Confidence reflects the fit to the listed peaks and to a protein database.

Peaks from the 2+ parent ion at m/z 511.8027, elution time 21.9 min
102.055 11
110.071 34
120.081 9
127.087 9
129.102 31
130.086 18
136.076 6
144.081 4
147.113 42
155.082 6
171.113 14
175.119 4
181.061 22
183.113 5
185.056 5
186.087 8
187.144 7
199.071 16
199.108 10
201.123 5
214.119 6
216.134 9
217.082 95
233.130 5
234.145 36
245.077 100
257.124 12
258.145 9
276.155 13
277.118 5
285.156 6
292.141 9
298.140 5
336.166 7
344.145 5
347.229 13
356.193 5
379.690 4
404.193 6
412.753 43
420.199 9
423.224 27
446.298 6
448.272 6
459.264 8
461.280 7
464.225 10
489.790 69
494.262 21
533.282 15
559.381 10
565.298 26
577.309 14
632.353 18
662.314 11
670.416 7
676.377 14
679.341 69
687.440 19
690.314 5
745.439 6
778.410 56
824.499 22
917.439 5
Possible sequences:
  [Delta:H(2)C(2)]-TAHQLVLSK	0.75
Fragment annotation: 412.75 is y7++ | 147.11 is y1 | 234.15 is y2 | 110.07 is H immonium | 129.10 is y1-H2O | 824.50 is y7 | 687.44 is y6 | 130.09 is y1-NH3 | 577.31 is b5 | 676.38 is b6 | 171.11 is a2 | 347.23 is y3 | 464.23 is b4 | 559.38 is y5 | 199.11 is b2 | 216.13 is y2-H2O | 670.42 is y6-NH3 | 336.17 is b3 | 448.27 is y8++ | 446.30 is y4

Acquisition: Protease for the digest: trypsin. MS2 spectra: HCD, acquired on Orbitrap Exploris 480.